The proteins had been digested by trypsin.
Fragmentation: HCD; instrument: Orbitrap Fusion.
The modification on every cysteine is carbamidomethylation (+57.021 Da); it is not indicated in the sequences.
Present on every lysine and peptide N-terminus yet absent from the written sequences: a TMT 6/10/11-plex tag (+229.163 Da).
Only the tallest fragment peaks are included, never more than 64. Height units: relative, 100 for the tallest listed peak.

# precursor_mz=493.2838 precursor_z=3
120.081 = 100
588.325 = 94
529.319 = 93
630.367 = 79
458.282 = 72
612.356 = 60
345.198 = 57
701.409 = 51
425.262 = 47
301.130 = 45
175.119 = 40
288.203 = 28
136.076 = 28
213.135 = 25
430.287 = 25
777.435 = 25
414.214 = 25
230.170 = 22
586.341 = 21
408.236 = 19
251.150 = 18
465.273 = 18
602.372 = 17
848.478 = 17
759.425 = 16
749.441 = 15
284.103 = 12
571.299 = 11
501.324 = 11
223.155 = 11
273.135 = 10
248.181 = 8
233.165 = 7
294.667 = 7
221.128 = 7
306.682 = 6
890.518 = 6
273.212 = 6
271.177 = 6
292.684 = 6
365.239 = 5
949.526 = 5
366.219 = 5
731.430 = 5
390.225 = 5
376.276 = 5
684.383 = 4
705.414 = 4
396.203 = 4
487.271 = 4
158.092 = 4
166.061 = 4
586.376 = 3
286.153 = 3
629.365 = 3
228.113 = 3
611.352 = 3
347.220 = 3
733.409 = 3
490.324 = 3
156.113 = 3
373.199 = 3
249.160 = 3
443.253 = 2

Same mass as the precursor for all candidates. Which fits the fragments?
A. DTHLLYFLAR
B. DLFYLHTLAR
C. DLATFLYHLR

Candidate C. Counting the matched b and y ions gives 2 for A, 3 for B and 15 for C.

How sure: 0.99
What each peak is: 120.081 -> imm F; 588.325 -> y4+; 529.319 -> b3+; 630.367 -> b4+; 458.282 -> b2+; 612.356 -> b4-H2O+; 345.198 -> b1+; 701.409 -> y5+; 425.262 -> y3+; 301.130 -> int YH; 175.119 -> y1+; 288.203 -> y2+; 136.076 -> imm Y; 213.135 -> y3++; 430.287 -> a2+; 777.435 -> b5+; 414.214 -> int LYH; 230.170 -> intact tag; 408.236 -> y3-NH3+; 251.150 -> int HL; 602.372 -> a4+; 848.478 -> y6+; 759.425 -> b5-H2O+; 749.441 -> a5+; 571.299 -> y4-NH3+; 501.324 -> a3+; 223.155 -> int HL-CO; 273.135 -> int YH-CO; 294.667 -> y4++; 890.518 -> b6+; 271.177 -> y2-NH3+; 949.526 -> y7+; 684.383 -> y5-NH3+; 158.092 -> y1-NH3+; 286.153 -> y4-NH3++